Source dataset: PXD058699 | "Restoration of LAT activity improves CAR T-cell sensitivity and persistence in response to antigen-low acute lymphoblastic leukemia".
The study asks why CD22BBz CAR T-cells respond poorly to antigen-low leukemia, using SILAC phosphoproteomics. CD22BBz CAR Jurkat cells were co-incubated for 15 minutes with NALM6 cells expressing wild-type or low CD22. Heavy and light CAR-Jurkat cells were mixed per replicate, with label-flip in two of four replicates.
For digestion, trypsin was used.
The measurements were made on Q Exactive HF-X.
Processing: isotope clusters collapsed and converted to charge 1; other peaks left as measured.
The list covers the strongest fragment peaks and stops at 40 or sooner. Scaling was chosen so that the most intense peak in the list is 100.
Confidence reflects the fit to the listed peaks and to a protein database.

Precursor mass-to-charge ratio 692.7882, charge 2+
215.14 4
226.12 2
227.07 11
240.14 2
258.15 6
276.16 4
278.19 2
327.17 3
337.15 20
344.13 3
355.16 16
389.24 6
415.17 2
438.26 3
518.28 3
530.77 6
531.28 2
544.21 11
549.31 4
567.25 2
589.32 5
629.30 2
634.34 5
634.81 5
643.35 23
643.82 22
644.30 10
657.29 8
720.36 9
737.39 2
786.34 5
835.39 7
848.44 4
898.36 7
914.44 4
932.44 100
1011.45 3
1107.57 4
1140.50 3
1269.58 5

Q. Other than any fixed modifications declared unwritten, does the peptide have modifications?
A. Yes: acetylation on the N-terminus and phosphorylation on S1.

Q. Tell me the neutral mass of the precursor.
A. M = (m/z − 1.00728) × 2 = 1383.562 Da.

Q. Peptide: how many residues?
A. The peptide is 11 residues long.

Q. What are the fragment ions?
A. 227.07 b2-H3PO4, 258.15 y2-H2O, 276.16 y2, 344.13 PDM internal, 355.16 b3-H3PO4, 389.24 y3, 415.17 PDMA internal, 518.28 y4, 530.77 y9++, 544.21 PDMAE internal, 567.25 b5-H3PO4, 589.32 y5, 657.29 PDMAEI internal, 720.36 y6, 835.39 y7, 898.36 b8-H3PO4, 914.44 y8-H2O, 932.44 y8, 1011.45 b9-H3PO4, 1140.50 b10-H3PO4

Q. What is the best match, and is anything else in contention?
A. {"[+42.0106]-S[+79.9663]DKPDMAEIEK": "99%"}